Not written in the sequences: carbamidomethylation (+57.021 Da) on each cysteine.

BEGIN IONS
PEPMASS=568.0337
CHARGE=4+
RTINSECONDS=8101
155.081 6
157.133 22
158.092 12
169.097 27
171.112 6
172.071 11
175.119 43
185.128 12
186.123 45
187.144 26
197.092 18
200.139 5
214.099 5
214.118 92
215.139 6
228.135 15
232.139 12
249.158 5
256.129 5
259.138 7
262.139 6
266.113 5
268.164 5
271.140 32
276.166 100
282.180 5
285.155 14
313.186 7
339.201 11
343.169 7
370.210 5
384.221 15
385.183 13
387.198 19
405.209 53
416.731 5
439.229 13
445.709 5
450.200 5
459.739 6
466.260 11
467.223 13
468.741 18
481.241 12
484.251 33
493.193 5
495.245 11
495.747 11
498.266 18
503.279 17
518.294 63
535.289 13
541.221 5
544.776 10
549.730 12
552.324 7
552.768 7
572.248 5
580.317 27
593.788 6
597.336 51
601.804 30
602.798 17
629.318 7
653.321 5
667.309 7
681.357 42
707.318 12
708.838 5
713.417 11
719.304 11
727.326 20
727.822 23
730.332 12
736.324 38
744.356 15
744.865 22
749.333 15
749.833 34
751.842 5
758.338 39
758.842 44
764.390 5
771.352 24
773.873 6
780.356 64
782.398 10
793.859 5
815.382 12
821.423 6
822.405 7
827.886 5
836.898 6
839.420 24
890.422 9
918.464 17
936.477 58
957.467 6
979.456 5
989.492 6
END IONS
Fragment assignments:
y1+ +R 175.119
y2+ +T 276.166
y3+ +E 405.209
y4+ +L 518.294
y5+ +Y 681.357
y6+ +T 782.398
y7+ +G 839.420
y8+ +P 936.477
y8++ 468.741
y13++ 751.842
y14++ +G 780.356
y15++ +I 836.898
b2+ +VN 214.118
b3+ +V 313.186
b4+ +G 370.210
b5+ +N 484.251
b6+ +I 597.336
y1-NH3+ 158.092
y2-NH3+ 259.138
y3-H2O+ 387.198
y6-H2O+ 764.390
y7-H2O+ 821.423
y7-NH3+ 822.405
y8-H2O+ 918.464
y8-H2O++ 459.739
y12-H2O++ 707.318
y14-H2O++ 771.352
y15-H2O++ 827.886
b2-NH3+ 197.092
b5-NH3+ 467.223
a2+ 186.123
int(PG) 155.081
int(IG) 171.112
int(GN) 172.071
int(NI-CO) 200.139
int(NI) 228.135
int(PGT) 256.129
int(NVG) 271.140
int(GNI) 285.155
int(VGNI) 384.221
int(NVGN) 385.183
Candidate: VNVGNIIGAVENMPGTYLETR with a sodium ion in place of a proton (+21.982 Da); the site is not settled (prob. 90%)
Protein match: Outer membrane porin (SPO3430, Q5LMY2); Species: Ruegeria pomeroyi; Precursor neutral mass: 2268.106 Da

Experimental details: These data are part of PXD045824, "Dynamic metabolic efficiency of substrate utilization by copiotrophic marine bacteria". Species in the dataset: Alteromonas macleodii and Ruegeria pomeroyi DSS-3. Conditions of this sample: strain: DSS-3; material: cells; medium: acetate. The digesting enzyme was trypsin. The experiment used Orbitrap Fusion as its mass spectrometer.